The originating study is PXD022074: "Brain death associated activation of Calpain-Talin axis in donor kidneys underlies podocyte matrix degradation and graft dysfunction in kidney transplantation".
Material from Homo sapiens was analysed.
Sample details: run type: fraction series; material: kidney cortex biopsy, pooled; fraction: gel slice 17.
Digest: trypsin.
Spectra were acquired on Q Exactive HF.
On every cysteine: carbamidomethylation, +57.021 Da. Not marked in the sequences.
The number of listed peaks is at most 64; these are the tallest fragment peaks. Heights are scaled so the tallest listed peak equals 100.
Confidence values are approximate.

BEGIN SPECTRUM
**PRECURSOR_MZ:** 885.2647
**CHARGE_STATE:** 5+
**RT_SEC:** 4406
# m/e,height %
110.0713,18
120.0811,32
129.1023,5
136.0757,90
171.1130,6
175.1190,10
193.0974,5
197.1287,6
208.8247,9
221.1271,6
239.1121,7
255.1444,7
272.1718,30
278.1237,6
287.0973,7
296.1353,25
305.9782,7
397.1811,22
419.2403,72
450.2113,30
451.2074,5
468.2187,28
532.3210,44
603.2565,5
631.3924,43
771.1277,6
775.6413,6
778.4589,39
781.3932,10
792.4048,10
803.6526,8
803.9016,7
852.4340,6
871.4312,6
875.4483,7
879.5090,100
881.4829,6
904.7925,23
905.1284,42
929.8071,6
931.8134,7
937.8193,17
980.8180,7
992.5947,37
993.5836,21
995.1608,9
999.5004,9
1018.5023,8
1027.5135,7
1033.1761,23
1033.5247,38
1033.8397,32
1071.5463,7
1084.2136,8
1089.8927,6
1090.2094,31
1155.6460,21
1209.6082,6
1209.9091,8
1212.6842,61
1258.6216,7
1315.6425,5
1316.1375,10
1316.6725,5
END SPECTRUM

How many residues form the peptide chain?
40 residues long.

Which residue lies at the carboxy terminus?
Arginine, R.

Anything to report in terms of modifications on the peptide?
Nope.

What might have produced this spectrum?
ASHTAPQVLFSHREPPLELKDTDAAVGDNIGYITFVLFPR
Match confidence: 99%

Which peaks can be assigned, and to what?
| m/z | ion |
|---|---|
| 110.07 | imm H |
| 120.08 | imm F |
| 136.08 | imm Y |
| 171.11 | internal AV |
| 175.12 | y1 |
| 239.11 | internal HT |
| 255.14 | y2-NH3 |
| 272.17 | y2 |
| 278.12 | b3-H2O |
| 287.10 | internal GDN |
| 296.14 | b3 |
| 397.18 | b4 |
| 419.24 | y3 |
| 450.21 | b5-H2O |
| 468.22 | b5 |
| 532.32 | y4 |
| 631.39 | y5 |
| 778.46 | y6 |
| 781.39 | b14 2+ |
| 792.40 | b8 |
| 879.51 | y7 |
| 904.79 | b25 3+ |
| 905.13 | b25 3+ isotope |
| 937.82 | b26 3+ |
| 992.59 | y8 |
| 995.16 | b28 3+ |
| 999.50 | b18 2+ |
| 1033.18 | b29 3+ |
| 1089.89 | b31 3+ |
| 1155.65 | y9 |
| 1212.68 | y10 |
| 1258.62 | b12-H2O |

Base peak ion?
For m/z 879.5090, the assignment is y7: the last 7 residues (TFVLFPR), charge 1+.

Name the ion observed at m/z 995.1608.
m/z 995.1608 represents b28 3+, namely the first 28 residues (ASHTAPQVLFSHREPPLELKDTDAAVGD), charge 3+.

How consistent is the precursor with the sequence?
The m/z should be 885.2634 in theory, so the error is +1.4 ppm.

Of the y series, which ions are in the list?
y1, y2, y3, y4, y5, y6, y7, y8, y9 and y10.